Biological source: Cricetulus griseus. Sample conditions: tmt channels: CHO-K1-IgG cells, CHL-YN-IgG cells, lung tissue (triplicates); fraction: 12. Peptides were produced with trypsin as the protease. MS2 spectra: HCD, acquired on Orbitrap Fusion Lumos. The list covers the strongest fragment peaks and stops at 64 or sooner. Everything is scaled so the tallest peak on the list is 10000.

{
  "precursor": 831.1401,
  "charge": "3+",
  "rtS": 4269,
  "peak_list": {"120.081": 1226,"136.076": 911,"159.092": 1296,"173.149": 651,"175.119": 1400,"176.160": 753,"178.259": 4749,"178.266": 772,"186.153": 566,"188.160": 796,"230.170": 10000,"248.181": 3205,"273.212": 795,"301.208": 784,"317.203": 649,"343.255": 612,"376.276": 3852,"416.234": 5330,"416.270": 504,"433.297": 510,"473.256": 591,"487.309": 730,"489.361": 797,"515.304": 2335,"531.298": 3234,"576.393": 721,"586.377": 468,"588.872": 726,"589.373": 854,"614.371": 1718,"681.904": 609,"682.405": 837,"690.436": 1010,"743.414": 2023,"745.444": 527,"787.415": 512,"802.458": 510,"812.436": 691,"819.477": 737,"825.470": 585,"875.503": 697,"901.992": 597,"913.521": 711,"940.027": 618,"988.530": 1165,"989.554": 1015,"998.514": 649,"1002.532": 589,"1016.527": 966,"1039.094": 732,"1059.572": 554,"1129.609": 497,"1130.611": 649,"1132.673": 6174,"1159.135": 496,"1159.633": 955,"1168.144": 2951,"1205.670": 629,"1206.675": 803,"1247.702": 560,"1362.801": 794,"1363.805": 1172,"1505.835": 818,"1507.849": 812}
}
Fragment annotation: 376.28 y1, 489.36 y2, 576.39 y3, 690.44 y4, 819.48 y5, 588.87 y6^2, 1362.80 y8, 681.90 y8^2, 301.21 b1, 416.23 b2, 515.30 b3, 614.37 b4, 743.41 b5, 1016.53 b7, 1129.61 b8, 802.46 y5-NH3, 812.44 b6-H2O, 998.51 b7-H2O, 273.21 a1, 487.31 a3, 586.38 a4, 988.53 a7, 825.47 precursor-NH3^3, 159.09 W immonium, 230.17 cleaved tag, 589.37 y6^2 M+1, 682.41 y8^2 M+1, 1130.61 b8 M+1, 1363.81 y8 M+1
Assignment: [TMT6plex]-ADVVESWIGEK[TMT6plex]ENSLK[TMT6plex], probability 0.99
PTMs: a TMT 6/10/11-plex tag on the N-terminus, a TMT 6/10/11-plex tag on K11 and a TMT 6/10/11-plex tag on K16 | Formula: C103[13C]12H186N23[15N]3O34 | Precursor mass error: +1.9 ppm | Bond coverage: 13 of 15 | Order taken from the database: S6-W7, G9-E10